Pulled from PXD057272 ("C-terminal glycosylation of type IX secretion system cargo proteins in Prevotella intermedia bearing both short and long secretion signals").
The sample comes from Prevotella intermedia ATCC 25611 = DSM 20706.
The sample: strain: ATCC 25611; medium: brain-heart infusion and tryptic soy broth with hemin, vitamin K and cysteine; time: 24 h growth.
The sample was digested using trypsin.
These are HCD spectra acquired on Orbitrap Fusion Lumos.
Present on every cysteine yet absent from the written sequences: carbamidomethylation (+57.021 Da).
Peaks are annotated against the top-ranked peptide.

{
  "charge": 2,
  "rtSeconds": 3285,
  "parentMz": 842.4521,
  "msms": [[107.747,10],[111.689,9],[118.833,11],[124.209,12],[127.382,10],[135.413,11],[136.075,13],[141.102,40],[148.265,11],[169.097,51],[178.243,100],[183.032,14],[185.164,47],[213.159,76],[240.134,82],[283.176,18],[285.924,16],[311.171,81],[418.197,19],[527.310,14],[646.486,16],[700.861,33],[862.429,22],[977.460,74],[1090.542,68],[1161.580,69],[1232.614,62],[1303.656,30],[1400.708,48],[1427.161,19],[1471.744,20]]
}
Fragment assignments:
y7: 862.429
y8 +D: 977.460
y9 +I: 1090.542
y10 +A: 1161.580
y11 +A: 1232.614
y12 +A: 1303.656
y13 +P: 1400.708
y13^2: 700.861
y14 +A: 1471.744
b2 +VI: 213.159
a2: 185.164
int(AP-CO): 141.102
int(AP): 169.097
int(APA): 240.134
int(APAA): 311.171
Peptide call: VIAPAAAIDN[Deamidated]LCDLVK, probable, 95%
Share of listed intensity explained: 73%
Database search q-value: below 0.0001